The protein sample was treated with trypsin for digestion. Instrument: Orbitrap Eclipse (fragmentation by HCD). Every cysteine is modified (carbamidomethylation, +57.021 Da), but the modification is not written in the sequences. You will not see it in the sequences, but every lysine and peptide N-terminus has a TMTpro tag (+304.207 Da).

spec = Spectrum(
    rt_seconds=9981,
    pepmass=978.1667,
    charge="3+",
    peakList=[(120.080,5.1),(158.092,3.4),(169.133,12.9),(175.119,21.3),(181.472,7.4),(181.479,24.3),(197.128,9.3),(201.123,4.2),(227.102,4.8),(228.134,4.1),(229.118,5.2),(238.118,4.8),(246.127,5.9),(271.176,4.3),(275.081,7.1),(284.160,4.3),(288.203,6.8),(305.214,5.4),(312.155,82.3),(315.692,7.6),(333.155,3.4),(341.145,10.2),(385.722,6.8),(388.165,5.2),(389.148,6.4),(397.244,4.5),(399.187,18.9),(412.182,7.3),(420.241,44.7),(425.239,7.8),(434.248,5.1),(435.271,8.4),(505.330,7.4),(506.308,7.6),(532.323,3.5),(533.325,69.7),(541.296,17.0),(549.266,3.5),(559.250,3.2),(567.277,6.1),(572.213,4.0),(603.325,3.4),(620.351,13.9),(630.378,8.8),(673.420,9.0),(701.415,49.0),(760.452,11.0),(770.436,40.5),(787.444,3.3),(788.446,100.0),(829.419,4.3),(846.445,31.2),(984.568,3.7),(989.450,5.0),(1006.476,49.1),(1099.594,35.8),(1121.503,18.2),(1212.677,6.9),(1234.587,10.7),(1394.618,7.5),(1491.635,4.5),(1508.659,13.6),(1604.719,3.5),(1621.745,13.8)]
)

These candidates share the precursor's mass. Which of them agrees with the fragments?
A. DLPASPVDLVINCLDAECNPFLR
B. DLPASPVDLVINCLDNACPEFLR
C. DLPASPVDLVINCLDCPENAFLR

Which one? C, DLPASPVDLVINCLDCPENAFLR. Matched b and y ions: 18 for A, 17 for B and 20 for C.

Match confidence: very high
Explained peaks:
120.080 → F immonium
158.092 → y1-NH3
169.133 → int PV-CO
175.119 → y1
197.128 → int PV
201.123 → int DL-CO
227.102 → int PE
228.134 → int IN
229.118 → int DL
271.176 → y2-NH3
275.081 → int NC
284.160 → int SPV
288.203 → y2
305.214 → cleaved tag
312.155 → int PVD
333.155 → int NAF
341.145 → int PEN
388.165 → int INC
389.148 → int CLD
399.187 → int SPVD
412.182 → int PENA
420.241 → b1
425.239 → int PVDL
435.271 → y3
505.330 → a2
506.308 → y4
533.325 → b2
559.250 → int PENAF
567.277 → int PASPVD
603.325 → y5-NH3
620.351 → y5
630.378 → b3
673.420 → a4
701.415 → b4
760.452 → a5
770.436 → b5-H2O
788.446 → b5
829.419 → y7-NH3
846.445 → y7
984.568 → b7
989.450 → y8-NH3
1006.476 → y8
1099.594 → b8
1121.503 → y9
1212.677 → b9
1234.587 → y10
1394.618 → y11
1491.635 → y12-NH3
1508.659 → y12
1604.719 → y13-NH3
1621.745 → y13